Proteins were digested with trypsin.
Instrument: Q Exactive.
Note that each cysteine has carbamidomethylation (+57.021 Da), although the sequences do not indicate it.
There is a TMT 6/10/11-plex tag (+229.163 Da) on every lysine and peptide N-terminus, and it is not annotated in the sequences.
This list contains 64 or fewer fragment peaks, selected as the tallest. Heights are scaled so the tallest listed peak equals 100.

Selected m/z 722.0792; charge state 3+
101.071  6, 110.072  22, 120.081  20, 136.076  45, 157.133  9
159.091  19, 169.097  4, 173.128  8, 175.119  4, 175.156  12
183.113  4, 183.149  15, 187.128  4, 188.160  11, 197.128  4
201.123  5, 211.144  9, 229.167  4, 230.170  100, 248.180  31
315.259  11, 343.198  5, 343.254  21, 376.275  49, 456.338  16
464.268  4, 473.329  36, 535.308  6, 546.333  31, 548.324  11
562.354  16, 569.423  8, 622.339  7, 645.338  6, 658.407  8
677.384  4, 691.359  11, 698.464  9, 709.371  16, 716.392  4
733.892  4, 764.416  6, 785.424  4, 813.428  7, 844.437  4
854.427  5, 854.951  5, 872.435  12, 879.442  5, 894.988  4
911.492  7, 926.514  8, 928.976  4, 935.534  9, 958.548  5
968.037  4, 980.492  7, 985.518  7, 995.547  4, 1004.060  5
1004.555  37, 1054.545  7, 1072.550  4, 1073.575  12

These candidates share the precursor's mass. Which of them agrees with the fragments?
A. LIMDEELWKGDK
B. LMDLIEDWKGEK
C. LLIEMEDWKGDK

C, that is, LLIEMEDWKGDK.

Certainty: 99%
Peak annotations: tag ion = 230.170, y1 = 376.275, y5++ = 546.333, b1 = 343.254, Imm-W = 159.091, b2 = 456.338, b7 = 1073.575, a1 = 315.259, y3 = 548.324, b4 = 698.464, b3 = 569.423, y11++ = 911.492, y10++ = 854.951, b6 = 958.548, b11++ = 894.988, int(DWKG) = 716.392, y8++ = 733.892